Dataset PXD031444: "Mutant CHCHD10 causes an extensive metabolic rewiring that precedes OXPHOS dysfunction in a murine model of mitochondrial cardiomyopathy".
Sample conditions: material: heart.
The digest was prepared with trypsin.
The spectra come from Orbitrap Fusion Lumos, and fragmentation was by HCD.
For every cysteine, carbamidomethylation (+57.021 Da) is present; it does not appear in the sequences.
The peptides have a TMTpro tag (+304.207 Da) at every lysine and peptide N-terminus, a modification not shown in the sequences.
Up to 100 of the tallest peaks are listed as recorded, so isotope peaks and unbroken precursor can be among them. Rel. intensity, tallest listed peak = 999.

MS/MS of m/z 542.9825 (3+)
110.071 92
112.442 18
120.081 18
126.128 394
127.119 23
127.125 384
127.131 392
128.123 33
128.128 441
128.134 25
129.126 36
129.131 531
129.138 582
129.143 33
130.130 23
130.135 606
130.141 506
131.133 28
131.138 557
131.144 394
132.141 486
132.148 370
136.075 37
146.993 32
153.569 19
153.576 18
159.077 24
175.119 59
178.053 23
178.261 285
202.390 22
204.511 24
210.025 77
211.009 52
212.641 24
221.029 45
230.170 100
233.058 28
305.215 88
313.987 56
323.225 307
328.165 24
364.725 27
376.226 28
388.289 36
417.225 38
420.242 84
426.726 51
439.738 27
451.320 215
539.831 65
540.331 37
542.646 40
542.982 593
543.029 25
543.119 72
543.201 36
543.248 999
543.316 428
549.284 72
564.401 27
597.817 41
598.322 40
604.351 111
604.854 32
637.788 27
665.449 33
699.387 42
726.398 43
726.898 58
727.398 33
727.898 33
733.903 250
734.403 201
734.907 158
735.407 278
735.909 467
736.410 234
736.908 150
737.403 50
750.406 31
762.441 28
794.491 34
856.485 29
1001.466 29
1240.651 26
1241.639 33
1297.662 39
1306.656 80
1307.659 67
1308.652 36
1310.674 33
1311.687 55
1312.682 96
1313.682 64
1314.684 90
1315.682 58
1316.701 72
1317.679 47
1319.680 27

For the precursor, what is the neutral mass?
1625.926 Da [(m/z − 1.00728) × 3].

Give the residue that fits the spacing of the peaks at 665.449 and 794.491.
Spacing 129.042 -> glutamate (E), residue mass 129.043.

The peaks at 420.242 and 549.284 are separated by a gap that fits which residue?
A difference of 129.042 is observed; it matches glutamate (E), residue mass 129.043.

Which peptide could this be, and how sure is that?
DEQRETLK [0.99]

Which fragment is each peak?
126.128  reporter ion
127.119  reporter ion
127.125  reporter ion
127.131  reporter ion
128.123  reporter ion
128.128  reporter ion
128.134  reporter ion
129.126  reporter ion
129.131  reporter ion
129.138  reporter ion
129.143  reporter ion
130.130  reporter ion
130.135  reporter ion
130.141  reporter ion
131.133  reporter ion
131.138  reporter ion
131.144  reporter ion
132.141  reporter ion
132.148  reporter ion
305.215  intact tag
417.225  b4(2+)
420.242  b1
451.320  y1
539.831  y6(2+)
540.331  y6(2+) 13C
542.982  prec(3+)
549.284  b2
564.401  y2
604.351  y7(2+)
604.854  y7(2+) 13C
665.449  y3
794.491  y4

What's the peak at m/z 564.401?
The ion y2 accounts for m/z 564.401: the last 2 residues (LK), charge 1+.

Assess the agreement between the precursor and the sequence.
+1.4 ppm, based on a calculated m/z of 542.9817.

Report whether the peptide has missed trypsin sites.
1 missed, following R4.